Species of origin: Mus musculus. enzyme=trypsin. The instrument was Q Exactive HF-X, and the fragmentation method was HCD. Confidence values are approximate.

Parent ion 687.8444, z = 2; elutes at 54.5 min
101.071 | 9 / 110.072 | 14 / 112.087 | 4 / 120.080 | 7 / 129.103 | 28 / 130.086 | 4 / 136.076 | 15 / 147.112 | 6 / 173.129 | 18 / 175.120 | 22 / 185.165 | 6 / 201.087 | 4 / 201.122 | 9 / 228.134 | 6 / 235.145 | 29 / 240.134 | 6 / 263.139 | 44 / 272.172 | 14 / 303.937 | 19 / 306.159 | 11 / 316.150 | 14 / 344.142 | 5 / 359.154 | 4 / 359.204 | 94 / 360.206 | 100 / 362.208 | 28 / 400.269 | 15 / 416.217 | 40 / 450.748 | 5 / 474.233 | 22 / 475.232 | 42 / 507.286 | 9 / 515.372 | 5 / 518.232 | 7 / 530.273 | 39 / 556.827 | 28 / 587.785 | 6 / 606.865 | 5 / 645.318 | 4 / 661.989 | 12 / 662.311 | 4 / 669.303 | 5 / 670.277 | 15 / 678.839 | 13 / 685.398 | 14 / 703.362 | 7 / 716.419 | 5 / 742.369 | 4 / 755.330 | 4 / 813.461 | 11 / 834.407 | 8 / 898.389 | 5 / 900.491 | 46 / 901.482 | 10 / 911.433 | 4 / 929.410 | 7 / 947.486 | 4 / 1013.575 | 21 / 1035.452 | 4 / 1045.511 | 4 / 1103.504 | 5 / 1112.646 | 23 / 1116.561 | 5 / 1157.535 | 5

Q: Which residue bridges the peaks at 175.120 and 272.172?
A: For a gap of 97.052, the match is proline (P), with residue mass 97.053.

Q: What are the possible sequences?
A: SIDLDSVC[Carbamidomethyl]GRPR, probability 98%

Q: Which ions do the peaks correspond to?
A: 112.09 is immonium R-NH3 | 173.13 is a2 | 175.12 is y1 | 201.12 is b2 | 272.17 is y2 | 316.15 is b3 | 416.22 is y7^2 | 530.27 is y9^2 | 587.79 is y10^2 | 645.32 is y5 | 678.84 is parent-H2O^2 | 929.41 is b9-H2O | 1103.50 is b10 | 1157.54 is y10-NH3
Probably co-isolated: YVVISQGLDKPR/2 at m/z 687.89, with 263.14 is b2 | 362.21 is b3 | 400.27 is y3 | 685.40 is y6 | 813.46 is y7 | 900.49 is y8 | 1013.58 is y9 | 1112.65 is y10